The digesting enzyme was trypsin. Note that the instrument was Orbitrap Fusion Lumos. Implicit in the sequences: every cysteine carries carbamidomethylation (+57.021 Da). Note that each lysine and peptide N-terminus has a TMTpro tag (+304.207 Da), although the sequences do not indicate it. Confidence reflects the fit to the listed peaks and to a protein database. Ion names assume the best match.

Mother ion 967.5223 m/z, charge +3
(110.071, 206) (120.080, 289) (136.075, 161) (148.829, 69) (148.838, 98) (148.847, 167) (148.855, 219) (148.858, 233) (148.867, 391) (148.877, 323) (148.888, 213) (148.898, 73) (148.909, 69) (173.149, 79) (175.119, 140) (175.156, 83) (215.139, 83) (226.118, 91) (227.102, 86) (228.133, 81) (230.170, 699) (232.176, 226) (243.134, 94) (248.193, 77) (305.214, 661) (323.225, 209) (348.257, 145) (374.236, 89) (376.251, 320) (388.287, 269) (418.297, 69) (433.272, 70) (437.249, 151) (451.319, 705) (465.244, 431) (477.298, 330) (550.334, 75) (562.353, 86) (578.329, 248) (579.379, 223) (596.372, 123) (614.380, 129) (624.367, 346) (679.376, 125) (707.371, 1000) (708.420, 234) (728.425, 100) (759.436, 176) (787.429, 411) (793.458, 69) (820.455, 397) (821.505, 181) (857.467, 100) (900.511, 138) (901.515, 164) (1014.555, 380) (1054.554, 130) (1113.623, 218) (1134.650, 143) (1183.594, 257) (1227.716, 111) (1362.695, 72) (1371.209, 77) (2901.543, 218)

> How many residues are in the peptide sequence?
16 amino acid residues.

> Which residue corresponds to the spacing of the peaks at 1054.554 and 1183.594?
Subtraction gives 129.040, which matches the residue mass of glutamate (E) (129.043).

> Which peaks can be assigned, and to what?
451.319  y1 +K
614.380  y2 +Y
728.425  y3 +N
857.467  y4 +E
465.244  b1 +C
578.329  b2 +L
707.371  b3 +E
820.455  b4 +L
1054.554  b6 +FS
1183.594  b7 +E
596.372  y2-H2O
437.249  a1
550.334  a2
679.376  a3
120.080  F immonium
136.075  Y immonium
305.214  tag ion

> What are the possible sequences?
CLELFSELAEDKENYK
Conf.: 0.99
Alternatives: none in contention

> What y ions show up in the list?
y1, y2, y3 and y4.

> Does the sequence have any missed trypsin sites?
Total missed: 1 (after K12).

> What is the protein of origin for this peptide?
Heat shock protein HSP 90-beta (Hsp90ab1, P11499), residues 412 to 427.